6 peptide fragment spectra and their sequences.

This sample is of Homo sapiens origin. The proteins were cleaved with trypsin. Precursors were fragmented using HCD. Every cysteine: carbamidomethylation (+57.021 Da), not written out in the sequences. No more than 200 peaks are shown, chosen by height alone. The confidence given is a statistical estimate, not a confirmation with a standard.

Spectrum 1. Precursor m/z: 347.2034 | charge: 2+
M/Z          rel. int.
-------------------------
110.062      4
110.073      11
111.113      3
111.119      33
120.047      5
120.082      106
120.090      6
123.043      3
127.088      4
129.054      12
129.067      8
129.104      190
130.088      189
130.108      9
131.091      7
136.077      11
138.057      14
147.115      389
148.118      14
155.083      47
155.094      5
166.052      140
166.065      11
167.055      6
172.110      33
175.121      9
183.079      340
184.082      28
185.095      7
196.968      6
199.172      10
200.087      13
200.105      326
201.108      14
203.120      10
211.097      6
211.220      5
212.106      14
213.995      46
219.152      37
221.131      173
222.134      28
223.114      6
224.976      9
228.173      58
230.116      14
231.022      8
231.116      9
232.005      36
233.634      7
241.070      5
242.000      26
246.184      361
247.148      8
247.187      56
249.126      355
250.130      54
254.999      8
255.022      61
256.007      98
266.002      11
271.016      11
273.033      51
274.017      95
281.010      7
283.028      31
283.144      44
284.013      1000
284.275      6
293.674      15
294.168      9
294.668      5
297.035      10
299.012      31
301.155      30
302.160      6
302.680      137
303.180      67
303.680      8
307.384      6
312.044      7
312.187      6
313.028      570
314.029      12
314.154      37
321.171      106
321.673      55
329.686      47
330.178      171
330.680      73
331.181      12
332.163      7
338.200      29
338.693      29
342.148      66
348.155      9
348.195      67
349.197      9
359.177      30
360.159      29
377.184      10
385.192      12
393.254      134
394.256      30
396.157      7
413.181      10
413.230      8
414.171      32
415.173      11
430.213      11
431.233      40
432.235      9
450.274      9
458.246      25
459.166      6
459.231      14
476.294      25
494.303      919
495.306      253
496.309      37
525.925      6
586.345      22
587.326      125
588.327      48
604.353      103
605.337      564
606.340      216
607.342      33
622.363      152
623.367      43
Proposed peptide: AQTFVK (secure)
PTMs: none | Monoisotopic mass: 692.3857 Da | Error: +9.4 ppm | Bond coverage: 5 of 5 | Protein: Interleukin-20 receptor subunit beta (IL20RB, Q6UXL0) | Residues the ladder does not order: none
Annotation: 494.303 [y(4)+]; 605.337 [y(5)-NH3+]; 147.115 [y(1)+]; 246.184 [y(2)+]; 249.126 [internal TF]; 183.079 [b(2)-NH3+]; 200.105 [b(2)+]; 495.306 [y(4)+ isotope]; 606.340 [y(5)-NH3+ isotope]; 129.104 [y(1)-H2O+]; 130.088 [y(1)-NH3+]; 221.131 [internal TF-CO]; 622.363 [y(5)+]; 302.680 [y(5)-H2O++]; 393.254 [y(3)+]; 120.082 [immonium F]; 604.353 [y(5)-H2O+]; 303.180 [y(5)-H2O++ isotope]; 348.195 [internal TFV]; 228.173 [y(2)-H2O+]; 247.187 [y(2)+ isotope]; 250.130 [internal TF isotope]; 283.144 [b(3)-H2O+]; 623.367 [y(5)+ isotope]; 219.152 [internal FV-CO]; 496.309 [y(4)+ 2nd isotope]; 172.110 [a(2)+]; 607.342 [y(5)-NH3+ 2nd isotope]; 359.177 [internal QTF-H2O]; 394.256 [y(3)+ isotope]; 301.155 [b(3)+]; 338.200 [prec-H2O++]; 338.693 [prec-NH3++]; 222.134 [internal TF-CO isotope]; 184.082 [b(2)-NH3+ isotope]; 476.294 [y(4)-H2O+]; 230.116 [internal QT]; 201.108 [b(2)+ isotope]; 212.106 [internal QT-H2O]; 148.118 [y(1)+ isotope]; 430.213 [b(4)-H2O+]; 377.184 [internal QTF]; 349.197 [internal TFV isotope]; 231.116 [internal TF-H2O]; 130.108 [y(1)-H2O+ isotope]; 247.148 [internal FV]; 303.680 [y(5)-H2O++ 2nd isotope]; 131.091 [y(1)-NH3+ isotope]; 302.160 [b(3)+ isotope]

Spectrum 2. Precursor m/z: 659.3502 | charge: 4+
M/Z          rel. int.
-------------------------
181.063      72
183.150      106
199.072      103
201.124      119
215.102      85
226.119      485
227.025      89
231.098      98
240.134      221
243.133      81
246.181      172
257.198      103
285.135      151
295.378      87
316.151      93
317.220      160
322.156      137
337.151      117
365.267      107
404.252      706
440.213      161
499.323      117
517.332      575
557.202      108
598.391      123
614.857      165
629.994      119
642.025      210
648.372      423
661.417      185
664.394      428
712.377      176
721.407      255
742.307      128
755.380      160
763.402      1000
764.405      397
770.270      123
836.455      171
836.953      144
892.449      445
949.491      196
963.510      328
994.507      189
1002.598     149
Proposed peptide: KKEIVKFEPQVDTEAEDMISAVK (secure)
PTMs: none | Monoisotopic mass: 2633.3622 Da | Error: +3.6 ppm | Bond coverage: 13 of 22 | Protein: Tyrosine-protein kinase BAZ1B (BAZ1B, Q9UIG0) | Residues the ladder does not order: E3-I4, K6-E8, P9-D12, T13-E14, V22-K23
Annotation: 763.402 [y(7)+]; 404.252 [y(4)+]; 517.332 [y(5)+]; 226.119 [internal PQ]; 892.449 [y(8)+]; 648.372 [y(6)+]; 764.405 [y(7)+ isotope]; 721.407 [b(12)++]; 246.181 [y(2)+]; 836.455 [b(14)++]; 440.213 [internal PQVD]; 317.220 [y(3)+]; 1002.598 [b(8)+]; 836.953 [b(14)++ isotope]; 598.391 [b(5)+]; 201.124 [internal IS]; 499.323 [b(4)+]; 257.198 [b(2)+]; 231.098 [internal TE]; 316.151 [internal VDT]; 215.102 [internal VD]; 243.133 [internal EI]

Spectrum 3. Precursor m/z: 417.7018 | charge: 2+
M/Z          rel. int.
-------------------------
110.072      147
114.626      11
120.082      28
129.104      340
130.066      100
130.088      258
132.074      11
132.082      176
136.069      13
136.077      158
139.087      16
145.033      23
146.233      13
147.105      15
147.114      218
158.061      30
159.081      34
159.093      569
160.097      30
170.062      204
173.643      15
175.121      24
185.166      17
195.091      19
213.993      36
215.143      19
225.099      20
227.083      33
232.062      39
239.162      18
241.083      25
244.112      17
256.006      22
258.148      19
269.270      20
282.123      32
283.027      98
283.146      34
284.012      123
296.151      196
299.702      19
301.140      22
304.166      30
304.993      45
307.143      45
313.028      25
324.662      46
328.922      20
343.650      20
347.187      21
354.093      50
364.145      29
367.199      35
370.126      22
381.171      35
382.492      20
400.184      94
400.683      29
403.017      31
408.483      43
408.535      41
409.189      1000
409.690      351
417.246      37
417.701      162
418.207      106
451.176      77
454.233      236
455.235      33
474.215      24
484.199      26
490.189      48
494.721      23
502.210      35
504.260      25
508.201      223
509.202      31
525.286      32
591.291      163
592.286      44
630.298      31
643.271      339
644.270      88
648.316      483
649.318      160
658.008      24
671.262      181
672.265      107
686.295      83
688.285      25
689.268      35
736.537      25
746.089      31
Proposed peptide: WGHSGYK (probable)
PTMs: none | Monoisotopic mass: 833.3820 Da | Error: +8.4 ppm | Bond coverage: 5 of 6 | Protein: Uncharacterized protein NKAPD1 (NKAPD1, Q6ZUT1) | Residues the ladder does not order: G5-Y6
Annotation: 409.189 [prec-NH3++]; 159.093 [immonium W]; 648.316 [y(6)+]; 409.690 [prec-NH3++ isotope]; 129.104 [y(1)-H2O+]; 130.088 [y(1)-NH3+]; 454.233 [y(4)+]; 147.114 [y(1)+]; 296.151 [y(5)++]; 591.291 [y(5)+]; 417.701 [prec++]; 649.318 [y(6)+ isotope]; 136.077 [immonium Y]; 110.072 [immonium H]; 324.662 [y(6)++]; 381.171 [b(3)+]; 367.199 [y(3)+]; 455.235 [y(4)+ isotope]; 282.123 [internal GHS]; 630.298 [y(6)-H2O+]; 160.097 [immonium W isotope]; 688.285 [b(6)+]; 225.099 [internal HS]; 195.091 [internal GH]; 244.112 [b(2)+]

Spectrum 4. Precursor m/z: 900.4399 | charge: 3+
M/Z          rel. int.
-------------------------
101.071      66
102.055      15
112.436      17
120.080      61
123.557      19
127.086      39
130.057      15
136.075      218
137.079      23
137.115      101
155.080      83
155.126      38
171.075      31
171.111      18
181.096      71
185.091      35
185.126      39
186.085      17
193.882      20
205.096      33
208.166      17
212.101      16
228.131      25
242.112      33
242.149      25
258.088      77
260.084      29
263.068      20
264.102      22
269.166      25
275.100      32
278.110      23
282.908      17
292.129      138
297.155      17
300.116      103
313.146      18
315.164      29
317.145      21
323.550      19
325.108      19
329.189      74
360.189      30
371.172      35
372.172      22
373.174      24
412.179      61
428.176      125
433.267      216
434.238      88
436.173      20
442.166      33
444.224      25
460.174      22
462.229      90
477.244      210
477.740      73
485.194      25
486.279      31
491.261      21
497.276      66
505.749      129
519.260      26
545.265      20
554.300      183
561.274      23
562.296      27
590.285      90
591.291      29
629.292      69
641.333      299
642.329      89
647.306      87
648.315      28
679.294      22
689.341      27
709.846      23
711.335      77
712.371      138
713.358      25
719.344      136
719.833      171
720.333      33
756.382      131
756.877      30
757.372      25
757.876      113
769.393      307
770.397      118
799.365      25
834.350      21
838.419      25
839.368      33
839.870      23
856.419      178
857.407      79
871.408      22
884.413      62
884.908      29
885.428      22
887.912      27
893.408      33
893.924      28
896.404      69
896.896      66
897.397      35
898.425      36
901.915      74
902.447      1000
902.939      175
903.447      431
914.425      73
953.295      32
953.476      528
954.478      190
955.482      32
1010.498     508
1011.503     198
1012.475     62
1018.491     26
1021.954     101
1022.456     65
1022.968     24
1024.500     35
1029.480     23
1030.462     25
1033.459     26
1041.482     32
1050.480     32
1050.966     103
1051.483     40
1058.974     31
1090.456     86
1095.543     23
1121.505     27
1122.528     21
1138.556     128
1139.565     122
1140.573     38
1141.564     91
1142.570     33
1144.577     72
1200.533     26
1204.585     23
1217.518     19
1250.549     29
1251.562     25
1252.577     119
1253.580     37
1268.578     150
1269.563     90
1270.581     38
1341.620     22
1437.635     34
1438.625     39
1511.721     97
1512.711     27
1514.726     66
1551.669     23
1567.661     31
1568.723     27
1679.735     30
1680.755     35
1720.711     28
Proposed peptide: [Acetyl]-GFSGLQGPPGPPGSPGEQGPSGASGPAGPR (probable)
PTMs: acetylation on the N-terminus | Monoisotopic mass: 2698.2736 Da | Error: +9.0 ppm | Bond coverage: 11 of 29 | Protein: Collagen alpha-1(I) chain (COL1A1, P02452) | Residues the ladder does not order: G1-S14, P15-E17, P26-A27, G28-R30
Annotation: 953.476 [y(11)+]; 1010.498 [y(12)+]; 769.393 [y(9)+]; 641.333 [y(7)+]; 477.244 [y(11)++]; 1011.503 [y(12)+ isotope]; 954.478 [y(11)+ isotope]; 554.300 [y(6)+]; 856.419 [y(10)+]; 292.129 [internal FSG]; 712.371 [y(8)+]; 505.749 [y(12)++]; 1138.556 [y(13)+]; 1139.565 [y(13)+ isotope]; 770.397 [y(9)+ isotope]; 711.335 [y(16)++]; 329.189 [y(3)+]; 497.276 [y(5)+]; 101.071 [immonium Q]; 120.080 [immonium F]; 412.179 [internal PGEQ]; 1140.573 [y(13)+ 2nd isotope]; 242.112 [internal PGS]; 955.482 [y(11)+ 2nd isotope]; 1250.549 [y(14)-NH3+]; 1251.562 [y(14)-NH3+ isotope]; 838.419 [y(10)-H2O+]; 561.274 [y(13)-NH3++]; 871.408 [y(20)-H2O++]; 102.055 [immonium E]

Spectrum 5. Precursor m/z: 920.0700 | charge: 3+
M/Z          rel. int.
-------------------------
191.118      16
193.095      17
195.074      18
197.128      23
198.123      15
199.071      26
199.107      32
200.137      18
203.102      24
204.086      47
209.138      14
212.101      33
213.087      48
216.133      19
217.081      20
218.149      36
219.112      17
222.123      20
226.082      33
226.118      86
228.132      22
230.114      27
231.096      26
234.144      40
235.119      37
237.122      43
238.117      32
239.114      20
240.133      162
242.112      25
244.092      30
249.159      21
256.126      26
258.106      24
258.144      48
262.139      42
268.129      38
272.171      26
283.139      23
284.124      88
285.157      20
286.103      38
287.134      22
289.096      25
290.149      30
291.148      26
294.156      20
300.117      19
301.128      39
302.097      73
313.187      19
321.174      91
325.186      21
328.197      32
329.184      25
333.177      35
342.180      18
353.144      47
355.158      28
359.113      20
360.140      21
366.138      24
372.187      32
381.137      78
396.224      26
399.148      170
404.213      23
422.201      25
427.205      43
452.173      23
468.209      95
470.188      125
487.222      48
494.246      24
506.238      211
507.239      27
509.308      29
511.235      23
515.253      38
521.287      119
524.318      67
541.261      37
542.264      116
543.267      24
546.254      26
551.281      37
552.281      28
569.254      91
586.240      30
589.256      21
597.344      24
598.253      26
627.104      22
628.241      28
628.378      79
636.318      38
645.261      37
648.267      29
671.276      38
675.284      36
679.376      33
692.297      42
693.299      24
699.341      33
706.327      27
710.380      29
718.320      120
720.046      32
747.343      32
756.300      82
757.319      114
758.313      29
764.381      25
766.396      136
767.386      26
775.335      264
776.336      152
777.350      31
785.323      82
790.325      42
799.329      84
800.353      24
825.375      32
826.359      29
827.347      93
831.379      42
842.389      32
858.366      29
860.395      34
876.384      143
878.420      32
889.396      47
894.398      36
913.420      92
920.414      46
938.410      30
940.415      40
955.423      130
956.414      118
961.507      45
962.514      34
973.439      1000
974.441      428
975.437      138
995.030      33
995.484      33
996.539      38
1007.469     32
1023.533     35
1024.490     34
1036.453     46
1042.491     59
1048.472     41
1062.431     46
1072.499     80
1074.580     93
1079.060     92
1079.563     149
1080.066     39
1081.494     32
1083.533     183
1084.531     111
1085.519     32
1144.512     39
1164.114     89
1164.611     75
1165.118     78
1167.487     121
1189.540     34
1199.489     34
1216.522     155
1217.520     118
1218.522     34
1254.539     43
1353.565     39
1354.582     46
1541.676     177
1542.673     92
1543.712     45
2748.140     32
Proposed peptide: SSEKNEDFAAHPGEDAVPTGPDCQAK selected as M+1 (probable)
PTMs: only the fixed ones | Monoisotopic mass: 2756.1984 Da | Bond coverage: 11 of 25 | Protein: A-kinase anchor protein 12 (AKAP12, Q02952) | Residues the ladder does not order: S1-N5, F8-H11, P12-A16, P21-D22, C23-Q24, A25-K26
Annotation: 973.439 [y(9)+]; 974.441 [y(9)+ isotope]; 775.335 [y(7)+]; 506.238 [y(4)+]; 1541.676 [y(15)+]; 399.148 [internal PGED]; 1216.522 [b(11)+]; 776.336 [y(7)+ isotope]; 876.384 [y(8)+]; 975.437 [y(9)+ 2nd isotope]; 955.423 [y(9)-H2O+]; 470.188 [internal PGEDA]; 718.320 [y(6)+]; 1217.520 [b(11)+ isotope]; 956.414 [y(9)-NH3+]; 757.319 [y(7)-H2O+]; 468.209 [internal PTGPD]; 1542.673 [y(15)+ isotope]; 569.254 [internal PGEDAV]; 284.124 [internal PGE]; 799.329 [b(15)-NH3++]; 1072.499 [y(10)+]; 302.097 [internal GED]; 487.222 [y(9)++]; 1062.431 [b(10)-NH3+]; 427.205 [internal FAAH]; 790.325 [b(7)+]; 1353.565 [b(13)-NH3+]; 286.103 [b(3)-H2O+]; 675.284 [b(6)+]; 218.149 [y(2)+]; 1218.522 [b(11)+ 2nd isotope]; 1199.489 [b(11)-NH3+]; 238.117 [internal PTG-H2O]; 328.197 [y(3)-H2O+]; 372.187 [internal EKN]; 290.149 [internal FAA]; 858.366 [y(8)-H2O+]; 628.241 [internal PTGPDC]; 507.239 [y(4)+ isotope]; 256.126 [internal PTG]; 546.254 [b(5)+]; 329.184 [y(3)-NH3+]; 200.137 [y(2)-H2O+]

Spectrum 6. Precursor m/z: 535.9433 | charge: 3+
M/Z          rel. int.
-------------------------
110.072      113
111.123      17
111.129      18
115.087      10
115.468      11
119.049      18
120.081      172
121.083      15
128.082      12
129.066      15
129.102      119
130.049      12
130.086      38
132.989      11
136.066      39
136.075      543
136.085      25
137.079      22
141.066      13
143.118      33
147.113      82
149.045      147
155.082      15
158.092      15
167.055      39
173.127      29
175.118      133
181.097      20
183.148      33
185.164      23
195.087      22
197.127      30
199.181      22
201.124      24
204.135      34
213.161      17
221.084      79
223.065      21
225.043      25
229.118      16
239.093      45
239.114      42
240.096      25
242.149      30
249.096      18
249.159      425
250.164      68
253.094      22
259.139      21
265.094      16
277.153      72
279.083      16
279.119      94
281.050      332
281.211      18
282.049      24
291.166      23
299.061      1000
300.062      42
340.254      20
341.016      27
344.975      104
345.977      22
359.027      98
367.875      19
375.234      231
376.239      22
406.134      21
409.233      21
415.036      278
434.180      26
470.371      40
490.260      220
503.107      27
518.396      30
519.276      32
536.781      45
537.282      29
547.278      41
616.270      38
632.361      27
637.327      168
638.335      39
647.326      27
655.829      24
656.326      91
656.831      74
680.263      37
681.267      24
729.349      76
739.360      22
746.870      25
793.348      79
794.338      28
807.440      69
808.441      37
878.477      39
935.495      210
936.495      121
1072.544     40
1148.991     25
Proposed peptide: LYQQHGAGLFDVTR selected as M+1 (probable)
PTMs: none | Monoisotopic mass: 1603.8107 Da | Bond coverage: 9 of 13 | Protein: Tripeptidyl-peptidase 1 (TPP1, O14773) | Residues the ladder does not order: L1-Y2, G8-L9, V12-T13
Annotation: 136.075 [immonium Y]; 249.159 [a(2)+]; 375.234 [y(3)+]; 490.260 [y(4)+]; 935.495 [y(9)+]; 120.081 [immonium F]; 637.327 [y(5)+]; 175.118 [y(1)+]; 936.495 [y(9)+ isotope]; 110.072 [immonium H]; 656.326 [b(12)-H2O++]; 656.831 [b(12)-H2O++ isotope]; 277.153 [b(2)+]; 807.440 [y(7)+]; 250.164 [a(2)+ isotope]; 1072.544 [y(10)+]; 638.335 [y(5)+ isotope]; 878.477 [y(8)+]; 808.441 [y(7)+ isotope]; 242.149 [internal AGL]; 655.829 [y(12)-H2O++]; 376.239 [y(3)+ isotope]; 137.079 [immonium Y isotope]; 259.139 [b(2)-H2O+]; 158.092 [y(1)-NH3+]; 121.083 [immonium F isotope]